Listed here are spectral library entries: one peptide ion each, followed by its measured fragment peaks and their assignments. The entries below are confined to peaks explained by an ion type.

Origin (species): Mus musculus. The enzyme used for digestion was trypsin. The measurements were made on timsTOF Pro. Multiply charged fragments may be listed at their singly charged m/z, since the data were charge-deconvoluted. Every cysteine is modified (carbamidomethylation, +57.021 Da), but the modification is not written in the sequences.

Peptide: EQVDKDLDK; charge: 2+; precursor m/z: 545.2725
262.14=16 y(2)
375.22=38 y(3)
618.35=32 y(5)
698.31=30 b(6)-NH3
715.31=30 b(6)
733.36=100 y(6)
810.40=21 b(7)-H2O
832.44=42 y(7)
925.40=20 b(8)-H2O
Probability: 98%